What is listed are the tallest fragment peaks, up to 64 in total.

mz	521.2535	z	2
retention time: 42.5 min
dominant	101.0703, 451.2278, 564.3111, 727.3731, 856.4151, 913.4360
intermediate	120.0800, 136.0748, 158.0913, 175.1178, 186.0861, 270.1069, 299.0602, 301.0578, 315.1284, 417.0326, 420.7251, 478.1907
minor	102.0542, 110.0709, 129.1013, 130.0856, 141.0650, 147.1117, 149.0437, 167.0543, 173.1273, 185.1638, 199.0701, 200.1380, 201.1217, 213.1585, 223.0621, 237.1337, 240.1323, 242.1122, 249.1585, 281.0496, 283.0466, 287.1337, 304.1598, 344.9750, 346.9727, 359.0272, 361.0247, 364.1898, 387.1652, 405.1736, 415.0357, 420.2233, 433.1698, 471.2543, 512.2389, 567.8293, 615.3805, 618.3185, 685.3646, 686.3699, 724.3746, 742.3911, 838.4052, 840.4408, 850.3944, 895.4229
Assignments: y7 913.44 | y5 727.37 | y6 856.42 | a1 101.07 | y4 564.31 | y3 451.23 | b2 186.09 | b3 315.13 | imm Y 136.07 | a2 158.09 | y1 175.12 | imm F 120.08 | b4 478.19 | imm E 102.05 | y2 304.16 | y6-H2O 838.41 | y7-H2O 895.42 | a3 287.13 | y5^2 364.19
Match: [Carbamidomethyl]-AGEYIFER
Match confidence: high, 90%
Mods: carbamidomethylation on the N-terminus | Molecular formula: C47H68N12O15 | Precursor mass error: -0.3 ppm | Matched intensity: 63% | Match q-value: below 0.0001 | Source protein: Methylmalonate-semialdehyde/malonate-semialdehyde dehydrogenase [acylating], mitochondrial (ALDH6A1, Q02252)

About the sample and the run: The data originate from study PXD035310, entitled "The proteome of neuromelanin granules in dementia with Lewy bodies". The sample under study is from Homo sapiens. The protease used was trypsin. For these measurements the instrument was Orbitrap Fusion Lumos and fragmentation was done by HCD.